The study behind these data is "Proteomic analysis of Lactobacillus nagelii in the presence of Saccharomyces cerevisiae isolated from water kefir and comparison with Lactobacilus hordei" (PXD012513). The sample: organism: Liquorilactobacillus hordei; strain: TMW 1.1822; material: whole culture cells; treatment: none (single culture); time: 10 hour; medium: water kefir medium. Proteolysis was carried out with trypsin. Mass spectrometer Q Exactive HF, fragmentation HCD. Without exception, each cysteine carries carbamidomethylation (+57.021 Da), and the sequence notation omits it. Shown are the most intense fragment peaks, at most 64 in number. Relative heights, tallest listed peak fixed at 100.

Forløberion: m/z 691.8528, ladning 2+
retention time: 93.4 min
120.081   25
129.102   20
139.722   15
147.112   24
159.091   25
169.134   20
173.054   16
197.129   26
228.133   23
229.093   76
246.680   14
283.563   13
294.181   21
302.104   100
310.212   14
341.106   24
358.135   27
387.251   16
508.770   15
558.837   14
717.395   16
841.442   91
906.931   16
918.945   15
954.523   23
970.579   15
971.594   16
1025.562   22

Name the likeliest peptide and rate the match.
NNEAIGTFEIFK (confidence 0.99)

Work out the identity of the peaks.
y7 (841.442), b2 (229.093), b3 (358.135), immonium F (120.081), b3-NH3 (341.106), y1 (147.112), y8 (954.523), y9 (1025.562), y2 (294.181), y1-H2O (129.102)

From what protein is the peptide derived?
GNAT family N-acetyltransferase (BSQ49_05460, A0A3Q8CYI2, Liquorilactobacillus hordei), residues 87 to 98.

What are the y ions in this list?
y1, y2, y7, y8 and y9.

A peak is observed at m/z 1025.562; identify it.
m/z 1025.562 is labelled y9, which refers to the last 9 residues (AIGTFEIFK), charge 1+.

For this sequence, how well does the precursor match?
The calculated m/z comes out at 691.8512, for an error of +2.4 ppm.